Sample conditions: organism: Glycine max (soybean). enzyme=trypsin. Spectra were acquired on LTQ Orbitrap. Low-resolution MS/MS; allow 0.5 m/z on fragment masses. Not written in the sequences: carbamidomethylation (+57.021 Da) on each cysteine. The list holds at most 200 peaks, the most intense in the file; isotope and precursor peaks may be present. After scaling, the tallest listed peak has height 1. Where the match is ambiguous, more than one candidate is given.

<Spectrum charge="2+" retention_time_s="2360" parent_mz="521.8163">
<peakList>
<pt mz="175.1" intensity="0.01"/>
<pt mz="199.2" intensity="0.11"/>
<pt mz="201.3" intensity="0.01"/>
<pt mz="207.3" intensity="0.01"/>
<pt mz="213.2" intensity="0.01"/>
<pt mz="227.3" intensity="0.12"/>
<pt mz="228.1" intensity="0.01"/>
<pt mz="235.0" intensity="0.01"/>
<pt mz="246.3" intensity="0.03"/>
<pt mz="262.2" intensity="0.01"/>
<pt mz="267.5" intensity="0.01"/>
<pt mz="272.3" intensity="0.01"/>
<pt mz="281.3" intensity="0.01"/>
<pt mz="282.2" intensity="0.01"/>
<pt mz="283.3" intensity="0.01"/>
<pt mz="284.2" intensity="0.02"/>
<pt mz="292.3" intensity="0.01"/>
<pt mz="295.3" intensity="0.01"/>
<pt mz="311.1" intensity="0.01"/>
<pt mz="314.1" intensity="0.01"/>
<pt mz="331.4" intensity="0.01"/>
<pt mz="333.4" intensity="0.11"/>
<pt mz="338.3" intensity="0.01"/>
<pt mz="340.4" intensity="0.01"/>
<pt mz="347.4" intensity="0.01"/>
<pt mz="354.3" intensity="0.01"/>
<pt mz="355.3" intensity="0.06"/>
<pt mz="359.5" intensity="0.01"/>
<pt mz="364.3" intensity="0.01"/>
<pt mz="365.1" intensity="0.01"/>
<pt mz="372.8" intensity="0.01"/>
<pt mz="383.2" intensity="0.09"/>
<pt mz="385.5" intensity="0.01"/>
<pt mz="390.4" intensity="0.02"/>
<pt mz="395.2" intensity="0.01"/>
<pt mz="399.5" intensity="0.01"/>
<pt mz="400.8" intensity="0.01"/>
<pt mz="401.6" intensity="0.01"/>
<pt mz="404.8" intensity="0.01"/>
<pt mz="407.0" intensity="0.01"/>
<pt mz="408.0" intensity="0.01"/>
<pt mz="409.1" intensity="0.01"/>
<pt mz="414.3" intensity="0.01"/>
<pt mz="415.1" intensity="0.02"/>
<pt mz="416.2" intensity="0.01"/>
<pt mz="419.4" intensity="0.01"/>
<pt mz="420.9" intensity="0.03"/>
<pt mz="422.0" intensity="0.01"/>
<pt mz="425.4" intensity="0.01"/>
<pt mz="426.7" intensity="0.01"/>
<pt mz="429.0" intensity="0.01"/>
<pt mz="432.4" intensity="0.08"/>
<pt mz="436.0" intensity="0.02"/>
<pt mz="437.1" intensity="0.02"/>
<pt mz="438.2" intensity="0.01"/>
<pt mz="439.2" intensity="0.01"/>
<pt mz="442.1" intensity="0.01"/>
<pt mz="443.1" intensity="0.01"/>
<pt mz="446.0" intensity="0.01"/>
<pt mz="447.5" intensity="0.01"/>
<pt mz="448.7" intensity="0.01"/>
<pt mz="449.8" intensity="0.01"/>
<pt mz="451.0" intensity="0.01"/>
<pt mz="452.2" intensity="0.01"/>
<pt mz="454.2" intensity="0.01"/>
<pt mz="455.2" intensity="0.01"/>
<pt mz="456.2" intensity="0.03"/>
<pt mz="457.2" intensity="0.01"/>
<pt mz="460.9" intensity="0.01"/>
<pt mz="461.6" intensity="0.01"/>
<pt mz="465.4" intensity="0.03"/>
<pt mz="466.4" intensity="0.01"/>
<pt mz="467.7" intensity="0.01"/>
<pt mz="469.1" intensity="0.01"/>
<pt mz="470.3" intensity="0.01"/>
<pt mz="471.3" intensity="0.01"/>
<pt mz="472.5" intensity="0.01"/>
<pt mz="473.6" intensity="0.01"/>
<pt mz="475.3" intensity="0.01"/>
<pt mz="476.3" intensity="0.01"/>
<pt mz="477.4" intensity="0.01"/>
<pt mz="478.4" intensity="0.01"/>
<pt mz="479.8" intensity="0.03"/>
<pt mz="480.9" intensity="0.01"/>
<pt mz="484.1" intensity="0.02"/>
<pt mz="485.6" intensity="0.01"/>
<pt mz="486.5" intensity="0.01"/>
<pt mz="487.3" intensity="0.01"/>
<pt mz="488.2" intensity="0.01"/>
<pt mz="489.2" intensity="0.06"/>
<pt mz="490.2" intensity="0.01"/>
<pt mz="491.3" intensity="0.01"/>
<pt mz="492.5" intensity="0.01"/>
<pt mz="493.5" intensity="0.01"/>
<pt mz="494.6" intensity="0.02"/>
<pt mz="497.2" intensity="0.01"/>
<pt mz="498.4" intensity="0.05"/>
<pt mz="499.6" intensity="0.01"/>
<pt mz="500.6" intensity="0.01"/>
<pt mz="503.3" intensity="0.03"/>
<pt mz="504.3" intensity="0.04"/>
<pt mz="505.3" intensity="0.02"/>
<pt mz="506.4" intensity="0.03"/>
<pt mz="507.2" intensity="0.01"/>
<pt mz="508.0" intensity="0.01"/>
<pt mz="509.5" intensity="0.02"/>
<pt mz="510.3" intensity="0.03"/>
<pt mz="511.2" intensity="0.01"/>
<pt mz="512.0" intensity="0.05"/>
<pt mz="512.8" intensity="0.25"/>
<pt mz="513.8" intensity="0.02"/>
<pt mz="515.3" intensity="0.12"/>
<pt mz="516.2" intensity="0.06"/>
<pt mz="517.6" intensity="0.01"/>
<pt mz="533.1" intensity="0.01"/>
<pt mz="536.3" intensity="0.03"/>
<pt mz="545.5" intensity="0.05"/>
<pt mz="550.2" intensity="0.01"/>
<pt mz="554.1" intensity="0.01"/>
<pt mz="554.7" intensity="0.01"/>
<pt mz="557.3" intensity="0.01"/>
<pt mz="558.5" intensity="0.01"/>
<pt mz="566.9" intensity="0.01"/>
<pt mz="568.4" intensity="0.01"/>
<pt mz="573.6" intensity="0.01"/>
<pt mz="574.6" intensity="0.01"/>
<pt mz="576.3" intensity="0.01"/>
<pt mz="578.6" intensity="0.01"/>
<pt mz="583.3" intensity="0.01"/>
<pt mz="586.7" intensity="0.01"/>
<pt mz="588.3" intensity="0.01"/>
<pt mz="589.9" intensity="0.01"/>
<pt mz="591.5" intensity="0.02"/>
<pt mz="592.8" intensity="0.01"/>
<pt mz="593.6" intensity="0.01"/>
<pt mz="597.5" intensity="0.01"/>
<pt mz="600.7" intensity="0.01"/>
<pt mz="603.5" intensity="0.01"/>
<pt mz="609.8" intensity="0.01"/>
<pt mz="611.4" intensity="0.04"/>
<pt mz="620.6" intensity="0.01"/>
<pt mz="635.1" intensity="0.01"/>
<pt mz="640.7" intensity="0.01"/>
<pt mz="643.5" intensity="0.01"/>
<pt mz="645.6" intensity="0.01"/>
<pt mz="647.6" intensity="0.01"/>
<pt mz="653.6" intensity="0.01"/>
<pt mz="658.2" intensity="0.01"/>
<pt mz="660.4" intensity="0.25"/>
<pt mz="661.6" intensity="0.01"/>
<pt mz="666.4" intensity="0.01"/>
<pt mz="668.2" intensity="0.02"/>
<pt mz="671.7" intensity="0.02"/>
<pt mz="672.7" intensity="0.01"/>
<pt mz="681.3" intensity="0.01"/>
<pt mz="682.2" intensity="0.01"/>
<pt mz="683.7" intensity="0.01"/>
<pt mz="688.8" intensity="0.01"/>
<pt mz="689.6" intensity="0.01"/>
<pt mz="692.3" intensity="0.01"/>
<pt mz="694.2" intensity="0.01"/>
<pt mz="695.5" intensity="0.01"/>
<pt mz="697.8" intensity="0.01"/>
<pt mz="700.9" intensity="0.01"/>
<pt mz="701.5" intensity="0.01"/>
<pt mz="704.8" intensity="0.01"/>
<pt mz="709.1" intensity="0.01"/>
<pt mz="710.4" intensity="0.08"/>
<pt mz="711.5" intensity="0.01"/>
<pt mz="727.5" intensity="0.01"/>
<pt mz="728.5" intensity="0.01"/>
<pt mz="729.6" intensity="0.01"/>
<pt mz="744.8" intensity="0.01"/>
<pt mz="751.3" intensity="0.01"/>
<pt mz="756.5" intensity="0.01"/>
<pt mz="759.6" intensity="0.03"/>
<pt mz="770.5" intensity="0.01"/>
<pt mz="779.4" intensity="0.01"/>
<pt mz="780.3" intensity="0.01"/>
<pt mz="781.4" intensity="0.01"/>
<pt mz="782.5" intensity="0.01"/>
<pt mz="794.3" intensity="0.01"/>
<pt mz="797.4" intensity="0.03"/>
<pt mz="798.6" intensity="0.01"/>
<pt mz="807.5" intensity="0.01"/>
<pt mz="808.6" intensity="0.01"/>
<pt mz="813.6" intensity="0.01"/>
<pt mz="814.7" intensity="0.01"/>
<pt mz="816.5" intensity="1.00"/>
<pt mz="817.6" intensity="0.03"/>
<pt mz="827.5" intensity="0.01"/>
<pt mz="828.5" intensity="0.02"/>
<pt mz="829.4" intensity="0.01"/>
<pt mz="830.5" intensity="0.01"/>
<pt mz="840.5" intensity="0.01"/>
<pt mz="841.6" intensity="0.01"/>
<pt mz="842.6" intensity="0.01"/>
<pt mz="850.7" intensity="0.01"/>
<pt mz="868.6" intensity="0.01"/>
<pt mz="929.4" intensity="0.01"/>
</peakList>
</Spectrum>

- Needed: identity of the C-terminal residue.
  Arginine (R)

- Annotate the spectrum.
  246.3 (y2 +AR) | 333.4 (y3 +S) | 432.4 (y4 +V) | 545.5 (y5 +L) | 660.4 (y6 +D) | 759.6 (y7 +V) | 816.5 (y8 +G) | 465.4 (y9^2 +I) | 227.3 (b2 +II) | 383.2 (b4 +GV) | 498.4 (b5 +D) | 611.4 (b6 +L) | 710.4 (b7 +V) | 797.4 (b8 +S) | 199.2 (a2) | 355.3 (a4) | 512.8 (parent-18^2) | 499.6 (b5 13C) | 661.6 (y6 13C) | 711.5 (b7 13C) | 817.6 (y8 13C)

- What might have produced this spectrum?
  - IIGVDLVSAR (confidence 0.99)